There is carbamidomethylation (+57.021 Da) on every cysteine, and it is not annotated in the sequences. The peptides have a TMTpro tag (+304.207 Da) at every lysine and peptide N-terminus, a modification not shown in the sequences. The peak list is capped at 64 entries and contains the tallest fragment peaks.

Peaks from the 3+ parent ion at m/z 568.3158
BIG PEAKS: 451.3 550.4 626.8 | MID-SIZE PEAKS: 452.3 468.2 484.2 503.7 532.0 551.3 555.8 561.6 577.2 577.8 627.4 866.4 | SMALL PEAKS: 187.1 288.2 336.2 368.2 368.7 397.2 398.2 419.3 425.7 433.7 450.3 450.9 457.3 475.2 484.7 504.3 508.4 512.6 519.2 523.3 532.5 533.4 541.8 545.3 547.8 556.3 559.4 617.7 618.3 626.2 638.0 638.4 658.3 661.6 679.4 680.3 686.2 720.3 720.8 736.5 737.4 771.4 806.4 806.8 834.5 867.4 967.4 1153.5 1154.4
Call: YPDWTGEVK - 99%
Molecular formula: C67[13C]14H121N13[15N]4O22; Monoisotopic mass: 1701.9223 Da; Share of listed intensity explained: 59%; Backbone bonds with an ion: 7 of 8; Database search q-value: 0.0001; Source protein: Coenzyme Q-binding protein COQ10 START domain-containing protein (KY5_2114c, A0A291Q698); Protein's organism: Streptomyces formicae; Observed mass: 1701.926 Da; Residues whose order the peaks leave open: P2-D3
Fragment matches: 368.7 y4^2+, 419.3 y5^2+, 433.7 b4^2+, 451.3 y1, 452.3 y1 M+1, 468.2 b1, 475.2 b5-18^2+, 484.2 b5^2+, 533.4 y2-17, 550.4 y2, 551.3 y2 M+1, 577.2 b7^2+, 626.8 b8^2+, 679.4 y3, 680.3 b3, 736.5 y4, 737.4 y4 M+1, 866.4 b4, 867.4 b4 M+1, 967.4 b5, 1153.5 b7, 1154.4 b7 M+1

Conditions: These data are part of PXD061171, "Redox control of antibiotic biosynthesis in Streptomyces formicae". Sampled organism(s): Streptomyces formicae. Sample details: material: whole-cell biomass; medium: SFM agar; time: 5 days growth. Proteins were cut into peptides with trypsin. Note that the data were acquired on Orbitrap Eclipse with CID fragmentation. Fragment masses are of low resolution, good to about 0.5 m/z.